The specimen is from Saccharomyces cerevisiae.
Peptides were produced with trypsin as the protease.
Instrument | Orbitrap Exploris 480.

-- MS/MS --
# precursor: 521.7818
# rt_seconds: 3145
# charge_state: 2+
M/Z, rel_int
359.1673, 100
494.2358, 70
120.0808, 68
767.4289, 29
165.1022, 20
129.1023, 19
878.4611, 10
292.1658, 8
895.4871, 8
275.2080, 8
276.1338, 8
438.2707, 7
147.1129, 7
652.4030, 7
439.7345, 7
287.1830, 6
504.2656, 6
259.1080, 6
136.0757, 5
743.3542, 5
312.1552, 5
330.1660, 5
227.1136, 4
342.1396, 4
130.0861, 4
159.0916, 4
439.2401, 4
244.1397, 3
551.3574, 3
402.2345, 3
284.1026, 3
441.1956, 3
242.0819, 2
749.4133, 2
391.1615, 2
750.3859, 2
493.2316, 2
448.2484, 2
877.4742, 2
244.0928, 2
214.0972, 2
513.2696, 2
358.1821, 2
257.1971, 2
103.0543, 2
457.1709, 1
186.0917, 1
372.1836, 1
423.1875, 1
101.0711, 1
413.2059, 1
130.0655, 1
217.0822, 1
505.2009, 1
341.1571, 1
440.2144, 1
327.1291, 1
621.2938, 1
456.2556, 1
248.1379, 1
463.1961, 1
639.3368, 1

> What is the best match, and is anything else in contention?
FQDTLYKK 0.99

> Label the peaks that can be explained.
[(101.0711, "imm. Q"), (120.0808, "imm. F"), (129.1023, "y1-H2O"), (130.0861, "y1-NH3"), (136.0757, "imm. Y"), (147.1129, "y1"), (248.1379, "a2"), (257.1971, "y2-H2O"), (259.1080, "b2-NH3"), (275.2080, "y2"), (276.1338, "b2"), (312.1552, "internal DTL-H2O"), (330.1660, "internal DTL"), (391.1615, "b3"), (438.2707, "y3"), (439.2401, "y7-H2O 2+"), (439.7345, "y7-NH3 2+"), (440.2144, "b7-NH3 2+"), (448.2484, "y7 2+"), (493.2316, "internal DTLY"), (513.2696, "parent-NH3 2+"), (551.3574, "y4"), (652.4030, "y5"), (749.4133, "y6-H2O"), (767.4289, "y6"), (877.4742, "y7-H2O"), (878.4611, "y7-NH3"), (895.4871, "y7")]

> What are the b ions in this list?
b2 and b3.

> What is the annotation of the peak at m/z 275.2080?
m/z: 275.2080 | Ion: y2 | Description: the last 2 residues (KK), charge 1+